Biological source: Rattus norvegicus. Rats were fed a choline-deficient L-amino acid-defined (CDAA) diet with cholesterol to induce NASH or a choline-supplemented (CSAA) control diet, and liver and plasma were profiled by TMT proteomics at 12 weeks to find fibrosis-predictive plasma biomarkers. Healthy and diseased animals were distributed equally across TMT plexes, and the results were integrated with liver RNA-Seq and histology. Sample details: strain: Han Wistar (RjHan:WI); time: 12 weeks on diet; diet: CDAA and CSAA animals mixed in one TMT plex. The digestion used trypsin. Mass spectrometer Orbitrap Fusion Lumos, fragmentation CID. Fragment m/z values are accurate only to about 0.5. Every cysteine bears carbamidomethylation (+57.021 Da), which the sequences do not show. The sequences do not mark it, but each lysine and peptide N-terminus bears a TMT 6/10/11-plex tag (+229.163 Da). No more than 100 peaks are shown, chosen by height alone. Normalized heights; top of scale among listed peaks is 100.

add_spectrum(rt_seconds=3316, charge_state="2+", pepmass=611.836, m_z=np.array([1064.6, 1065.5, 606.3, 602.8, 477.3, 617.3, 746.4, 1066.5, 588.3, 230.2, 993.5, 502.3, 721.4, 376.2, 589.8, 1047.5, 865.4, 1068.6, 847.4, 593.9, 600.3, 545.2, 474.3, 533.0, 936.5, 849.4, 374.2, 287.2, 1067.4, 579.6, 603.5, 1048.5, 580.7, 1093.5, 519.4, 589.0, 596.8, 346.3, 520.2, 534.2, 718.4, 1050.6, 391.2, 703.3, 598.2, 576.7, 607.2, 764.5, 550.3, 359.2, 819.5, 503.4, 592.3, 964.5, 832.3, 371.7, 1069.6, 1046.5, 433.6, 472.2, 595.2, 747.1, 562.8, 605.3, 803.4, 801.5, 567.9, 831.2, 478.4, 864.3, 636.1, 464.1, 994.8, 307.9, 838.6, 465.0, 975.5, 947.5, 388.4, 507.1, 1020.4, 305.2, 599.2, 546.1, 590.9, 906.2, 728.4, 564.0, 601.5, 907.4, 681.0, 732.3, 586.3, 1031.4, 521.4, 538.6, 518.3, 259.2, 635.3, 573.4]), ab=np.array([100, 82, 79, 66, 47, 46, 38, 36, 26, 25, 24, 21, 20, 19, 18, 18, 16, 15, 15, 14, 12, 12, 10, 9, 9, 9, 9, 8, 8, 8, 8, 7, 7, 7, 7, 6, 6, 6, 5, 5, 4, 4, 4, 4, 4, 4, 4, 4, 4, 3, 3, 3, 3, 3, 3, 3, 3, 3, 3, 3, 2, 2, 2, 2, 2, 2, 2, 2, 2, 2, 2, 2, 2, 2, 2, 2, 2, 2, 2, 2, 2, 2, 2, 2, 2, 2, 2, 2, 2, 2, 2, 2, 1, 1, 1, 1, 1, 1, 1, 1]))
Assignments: 376.2 [y1 +K], 477.3 [y2 +T], 606.3 [y3 +E], 721.4 [y4 +D], 849.4 [y5 +Q], 936.5 [y6 +S], 287.2 [b1 +G], 374.2 [b2 +S], 502.3 [b3 +Q], 617.3 [b4 +D], 746.4 [b5 +E], 847.4 [b6 +T], 359.2 [y1-17], 588.3 [y3-18], 703.3 [y4-18], 600.3 [b4-17], 346.3 [a2], 474.3 [a3], 718.4 [a5], 602.8 [prec-18^2], 478.4 [y2 13C], 503.4 [b3 13C], 601.5 [b4-17 13C], 607.2 [y3 13C]
Top candidate: GSQDETK
Reliability: very strong, 99%
Other possibilities: -
Matched intensity: 45%; Cleavages seen: 6 of 6; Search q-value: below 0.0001; Organism: Rattus norvegicus; Precursor neutral mass: 1221.657 Da; Order not shown by the fragments: none